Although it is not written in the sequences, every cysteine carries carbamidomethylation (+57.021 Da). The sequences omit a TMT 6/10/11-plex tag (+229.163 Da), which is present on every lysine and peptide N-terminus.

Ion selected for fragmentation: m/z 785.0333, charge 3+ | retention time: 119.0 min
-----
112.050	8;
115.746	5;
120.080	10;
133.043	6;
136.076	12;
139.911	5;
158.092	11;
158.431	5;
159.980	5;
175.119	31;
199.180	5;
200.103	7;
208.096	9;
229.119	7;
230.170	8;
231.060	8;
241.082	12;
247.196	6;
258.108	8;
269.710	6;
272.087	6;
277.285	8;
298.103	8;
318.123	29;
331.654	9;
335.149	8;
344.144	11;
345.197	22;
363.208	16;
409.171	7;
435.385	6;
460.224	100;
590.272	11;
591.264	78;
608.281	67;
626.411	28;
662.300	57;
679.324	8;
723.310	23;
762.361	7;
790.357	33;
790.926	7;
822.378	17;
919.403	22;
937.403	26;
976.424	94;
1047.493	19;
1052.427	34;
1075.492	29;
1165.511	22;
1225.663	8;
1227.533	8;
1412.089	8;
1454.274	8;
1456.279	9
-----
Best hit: DN(+0.98)MAQEGVILDDVDSSVCR [almost certain]
Error: +0.2 ppm | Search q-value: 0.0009 | Protein: N-terminal Xaa-Pro-Lys N-methyltransferase 1 (NTMT1, Q9BV86) | Precursor neutral mass: 2352.078 Da
Interpreted peaks:
133.04: Imm-C(cam)
158.09: y1-NH3
175.12: y1
200.10: AQ internal
229.12: LD internal
230.17: whole tag
231.06: DD internal
258.11: QE internal
318.12: y2-NH3
335.15: y2
344.14: LDD internal
345.20: b1
460.22: b2
590.27: y5-H2O
591.26: b3
608.28: y5
662.30: b4
723.31: y6
762.36: a5
790.36: b5
822.38: y7
919.40: b6
937.40: y8
976.42: b7
1047.49: a8
1052.43: y9
1075.49: b8
1165.51: y10

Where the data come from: This one is from Homo sapiens. Experimental condition: strain: MIA PaCa-2; material: cells. Protease: trypsin. The instrument in this experiment was Q Exactive.